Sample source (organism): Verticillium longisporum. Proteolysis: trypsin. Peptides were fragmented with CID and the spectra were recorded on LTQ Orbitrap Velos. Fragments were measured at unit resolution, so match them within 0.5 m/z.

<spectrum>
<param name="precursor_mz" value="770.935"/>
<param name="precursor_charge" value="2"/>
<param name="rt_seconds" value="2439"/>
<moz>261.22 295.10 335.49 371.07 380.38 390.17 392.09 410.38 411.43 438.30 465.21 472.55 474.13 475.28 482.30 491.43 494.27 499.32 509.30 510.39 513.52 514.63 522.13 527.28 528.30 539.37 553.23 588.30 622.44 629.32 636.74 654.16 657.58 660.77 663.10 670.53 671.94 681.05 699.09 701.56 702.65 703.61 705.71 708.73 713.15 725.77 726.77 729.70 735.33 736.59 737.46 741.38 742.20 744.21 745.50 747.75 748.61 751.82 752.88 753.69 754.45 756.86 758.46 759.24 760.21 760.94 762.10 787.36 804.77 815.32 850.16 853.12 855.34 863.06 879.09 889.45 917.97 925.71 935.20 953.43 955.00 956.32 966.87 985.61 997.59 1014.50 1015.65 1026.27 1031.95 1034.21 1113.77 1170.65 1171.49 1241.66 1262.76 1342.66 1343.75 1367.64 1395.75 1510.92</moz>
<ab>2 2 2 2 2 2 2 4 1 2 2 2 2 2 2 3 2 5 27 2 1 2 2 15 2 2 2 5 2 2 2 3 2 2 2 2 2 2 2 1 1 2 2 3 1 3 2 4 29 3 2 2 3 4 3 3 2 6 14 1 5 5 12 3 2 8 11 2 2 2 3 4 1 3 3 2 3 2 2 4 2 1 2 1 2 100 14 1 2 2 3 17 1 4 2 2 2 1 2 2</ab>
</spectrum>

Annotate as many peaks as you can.
261.22: y2; 371.07: b4; 475.28: y4; 509.30: b6-H2O; 510.39: b6-H2O 13C; 527.28: b6; 528.30: b6 13C; 588.30: y5; 671.94: y13^2+; 762.10: p-H2O^2+; 953.43: b10; 1014.50: y9; 1015.65: y9 13C; 1170.65: y11; 1171.49: y11 13C; 1241.66: y12; 1262.76: b13-H2O; 1342.66: y13; 1343.75: y13 13C

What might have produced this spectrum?
TPTAGVPITDLTINK
Match probability: 99%

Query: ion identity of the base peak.
You are looking at y9 at m/z 1014.50, which corresponds to the last 9 residues (PITDLTINK), charge 1+.